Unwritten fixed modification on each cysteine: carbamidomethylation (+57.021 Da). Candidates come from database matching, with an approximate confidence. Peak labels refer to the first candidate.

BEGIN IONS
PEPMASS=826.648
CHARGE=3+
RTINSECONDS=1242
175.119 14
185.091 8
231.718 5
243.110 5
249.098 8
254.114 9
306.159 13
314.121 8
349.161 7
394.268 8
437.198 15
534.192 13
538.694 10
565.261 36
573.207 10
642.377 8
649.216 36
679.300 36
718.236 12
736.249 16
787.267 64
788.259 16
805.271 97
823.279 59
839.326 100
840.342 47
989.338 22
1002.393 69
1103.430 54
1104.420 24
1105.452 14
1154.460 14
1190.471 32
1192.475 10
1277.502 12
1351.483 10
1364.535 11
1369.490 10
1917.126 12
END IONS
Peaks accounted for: y1 175.119, y2 306.159, y3 437.198, y4 565.261, y5 679.300, y6 839.326, y7 1002.393, y8 1103.430, y9 1190.471, y10 1277.502, y11 1364.535, int. SP 185.091, int. NQ 243.110
First choice: [Acetyl]-QHMDSDSSPSSSSTYCNQMMR, probability 0.90
Share of listed intensity explained: 42%; Cleavages seen: 11 of 20; Taxon: Homo sapiens; Precursor neutral mass: 2476.922 Da

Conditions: The sample comes from Homo sapiens. Digestion of the proteins employed trypsin. Ions fragmented via HCD.